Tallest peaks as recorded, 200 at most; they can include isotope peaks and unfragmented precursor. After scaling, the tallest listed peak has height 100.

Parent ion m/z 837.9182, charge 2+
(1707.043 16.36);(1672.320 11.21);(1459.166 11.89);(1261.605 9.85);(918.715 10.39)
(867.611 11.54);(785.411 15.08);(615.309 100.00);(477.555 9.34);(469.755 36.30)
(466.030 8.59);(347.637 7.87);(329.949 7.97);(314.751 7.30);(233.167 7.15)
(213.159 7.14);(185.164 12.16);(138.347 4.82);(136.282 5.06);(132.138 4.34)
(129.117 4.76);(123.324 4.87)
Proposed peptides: {"VLGSGGGSSTSGLPQDQK": "tentative, 60%"}
Neutral mass: 1673.822 Da
Fragment assignments: 185.164 = a2; 213.159 = b2; 615.309 = b8; 785.411 = y7; 1261.605 = y13

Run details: The sample was taken from Arabidopsis thaliana. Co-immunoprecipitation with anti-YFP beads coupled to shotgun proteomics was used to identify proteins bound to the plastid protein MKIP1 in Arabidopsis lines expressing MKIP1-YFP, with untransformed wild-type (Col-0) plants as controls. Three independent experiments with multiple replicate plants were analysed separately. The sample was digested using trypsin. The spectra were recorded on Q Exactive. Where isotope peaks gave a fragment's charge, it was converted to its singly charged m/z.